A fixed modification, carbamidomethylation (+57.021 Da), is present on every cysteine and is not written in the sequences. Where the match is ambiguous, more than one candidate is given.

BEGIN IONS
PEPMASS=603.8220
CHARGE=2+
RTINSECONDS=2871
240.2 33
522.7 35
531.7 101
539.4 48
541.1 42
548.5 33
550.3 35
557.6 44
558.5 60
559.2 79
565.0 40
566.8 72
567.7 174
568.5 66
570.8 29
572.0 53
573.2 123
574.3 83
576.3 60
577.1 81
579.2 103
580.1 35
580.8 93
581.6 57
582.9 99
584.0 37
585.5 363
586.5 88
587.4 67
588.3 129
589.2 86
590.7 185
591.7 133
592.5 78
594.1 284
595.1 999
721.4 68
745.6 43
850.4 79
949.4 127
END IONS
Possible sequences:
* EKVEFEVAQK (prob. 0.99)
Calculated monoisotopic mass: 1205.6292 Da; Precursor mass error: +0.2 ppm; Share of listed intensity explained: 30%; Cleavages seen: 4 of 9; Residues whose order the peaks leave open: F5-K10
Fragment assignments:
  721.4 y6
  850.4 y7
  949.4 y8
  539.4 y9^2
  240.2 b2-18
  595.1 prec-18^2

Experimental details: The sample derives from Saccharomyces cerevisiae. Sample details: run type: fraction series; material: mother cells; time: one synchronized cell cycle from virgin G1 cells; fraction: 5. Proteins were cut into peptides with trypsin. Measurements were performed with LTQ Orbitrap as the instrument. MS2 resolution: low (0.5 m/z tolerance).